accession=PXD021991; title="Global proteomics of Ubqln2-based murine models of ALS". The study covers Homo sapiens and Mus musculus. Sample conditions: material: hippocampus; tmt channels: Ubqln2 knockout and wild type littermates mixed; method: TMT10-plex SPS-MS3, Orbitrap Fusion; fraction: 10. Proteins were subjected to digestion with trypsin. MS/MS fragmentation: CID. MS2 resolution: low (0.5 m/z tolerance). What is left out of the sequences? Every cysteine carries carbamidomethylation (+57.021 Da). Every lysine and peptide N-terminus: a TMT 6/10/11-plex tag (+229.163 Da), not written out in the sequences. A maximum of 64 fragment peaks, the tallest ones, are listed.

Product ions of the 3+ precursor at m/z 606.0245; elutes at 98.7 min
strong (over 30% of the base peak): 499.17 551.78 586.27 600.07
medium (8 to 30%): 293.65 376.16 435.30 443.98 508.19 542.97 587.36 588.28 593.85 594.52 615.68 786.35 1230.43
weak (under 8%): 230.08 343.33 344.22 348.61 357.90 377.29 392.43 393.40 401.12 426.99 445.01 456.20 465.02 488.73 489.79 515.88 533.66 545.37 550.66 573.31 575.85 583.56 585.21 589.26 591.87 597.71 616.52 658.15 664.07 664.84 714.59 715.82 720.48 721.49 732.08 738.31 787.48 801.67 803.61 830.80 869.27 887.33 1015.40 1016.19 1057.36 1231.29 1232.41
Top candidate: LSDLQTQSQPLK 60%; alternatively ISDLQTQSQPLK 35%
Leucine and isoleucine cannot be told apart here.
Fragment annotation, assuming the first: y3++ 293.65, y1 376.16, y1 iso1 377.29, y5++ 401.12, b6-H2O++ 435.30, b6++ 443.98, b7-H2O++ 499.17, b7++ 508.19, y7++ 515.88, b8-H2O++ 542.97, b8++ 551.78, y3 586.27, y3 iso1 587.36, precursor-H2O+++ 600.07, b9++ 615.68, b4 658.15, b5 786.35, b5 iso1 787.48, b6 887.33, b7 1015.40, b9 1230.43, b9 iso1 1231.29